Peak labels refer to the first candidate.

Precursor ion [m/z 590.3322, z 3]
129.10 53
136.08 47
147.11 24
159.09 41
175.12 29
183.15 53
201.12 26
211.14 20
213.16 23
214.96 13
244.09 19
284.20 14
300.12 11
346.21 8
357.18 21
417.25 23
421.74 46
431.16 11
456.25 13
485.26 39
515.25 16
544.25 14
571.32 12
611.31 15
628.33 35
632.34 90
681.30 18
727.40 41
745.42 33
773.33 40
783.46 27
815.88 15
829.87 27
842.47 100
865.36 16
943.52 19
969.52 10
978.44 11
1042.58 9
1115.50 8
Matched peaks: y1 +K (147.11) | y3 +QA (346.21) | y4 +A (417.25) | y6 +SQ (632.34) | y7 +I (745.42) | y8 +P (842.47) | y8++ (421.74) | y9 +T (943.52) | b5 (515.25) | b6 +L (628.33) | b7 +V (727.40) | y1-H2O (129.10) | y2-NH3 (201.12) | int PI-CO (183.15) | int PI (211.14) | int LV (213.16) | int DQ (244.09) | int IDQ (357.18) | int DQLV (456.25)
Ranking:
1. TGIDQLVVTPISQAQAK 99%
Mods: none | Formula: C77H133N21O26 | Calculated monoisotopic mass: 1767.9731 Da | Error: +1.0 ppm | Cleavages seen: 10 of 16 | Source protein: ATP-dependent RNA helicase DHX8 (Dhx8, A2A4P0) | Residues: 893-909 | Measured neutral mass: 1767.975 Da

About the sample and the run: The sample was sourced from Mus musculus. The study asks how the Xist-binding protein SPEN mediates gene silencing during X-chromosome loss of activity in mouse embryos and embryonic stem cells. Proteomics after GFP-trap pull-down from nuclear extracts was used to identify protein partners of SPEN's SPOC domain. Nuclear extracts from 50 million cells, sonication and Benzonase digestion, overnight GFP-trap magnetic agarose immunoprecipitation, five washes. The sample: material: nuclear extract; extract: GFP-trap immunoprecipitate. The sample was digested using trypsin. Recorded with HCD fragmentation (instrument: Q Exactive HF-X).